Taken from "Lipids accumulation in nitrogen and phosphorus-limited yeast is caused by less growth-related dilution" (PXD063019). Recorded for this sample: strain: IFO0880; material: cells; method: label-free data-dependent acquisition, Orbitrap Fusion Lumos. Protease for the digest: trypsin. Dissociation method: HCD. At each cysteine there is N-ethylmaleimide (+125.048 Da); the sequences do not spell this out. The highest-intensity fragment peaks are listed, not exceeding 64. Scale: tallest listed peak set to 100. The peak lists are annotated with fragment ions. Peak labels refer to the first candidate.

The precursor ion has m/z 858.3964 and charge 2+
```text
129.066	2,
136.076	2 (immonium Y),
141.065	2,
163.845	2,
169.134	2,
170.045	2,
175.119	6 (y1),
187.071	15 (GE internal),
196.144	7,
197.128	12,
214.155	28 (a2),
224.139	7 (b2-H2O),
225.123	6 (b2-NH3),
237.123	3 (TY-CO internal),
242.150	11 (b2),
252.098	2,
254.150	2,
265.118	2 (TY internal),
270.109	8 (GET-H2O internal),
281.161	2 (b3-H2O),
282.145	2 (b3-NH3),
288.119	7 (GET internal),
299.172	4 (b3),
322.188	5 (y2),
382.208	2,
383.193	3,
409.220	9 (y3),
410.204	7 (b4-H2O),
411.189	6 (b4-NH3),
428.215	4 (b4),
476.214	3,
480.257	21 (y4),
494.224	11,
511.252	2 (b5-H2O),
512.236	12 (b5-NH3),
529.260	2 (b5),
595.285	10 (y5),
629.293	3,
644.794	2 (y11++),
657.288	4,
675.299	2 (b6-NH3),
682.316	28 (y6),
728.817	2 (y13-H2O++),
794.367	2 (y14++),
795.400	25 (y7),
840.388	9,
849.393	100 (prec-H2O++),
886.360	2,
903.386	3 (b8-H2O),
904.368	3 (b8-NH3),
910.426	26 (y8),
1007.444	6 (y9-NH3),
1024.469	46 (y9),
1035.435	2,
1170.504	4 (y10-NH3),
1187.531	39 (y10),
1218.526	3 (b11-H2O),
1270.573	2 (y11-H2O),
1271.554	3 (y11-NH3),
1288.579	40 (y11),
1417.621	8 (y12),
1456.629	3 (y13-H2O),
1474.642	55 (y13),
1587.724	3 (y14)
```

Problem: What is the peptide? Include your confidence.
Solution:
  QLGETYNDLSDASFR	secure, 99%

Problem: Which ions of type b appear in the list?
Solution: b2, b3, b4 and b5.

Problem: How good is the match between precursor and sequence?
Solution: The computed m/z is 858.3972; the error is therefore -0.9 ppm.

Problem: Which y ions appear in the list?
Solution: y1, y2, y3, y4, y5, y6, y7, y8, y9, y10, y11, y12, y13 and y14.

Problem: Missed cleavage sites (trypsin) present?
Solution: No missed sites.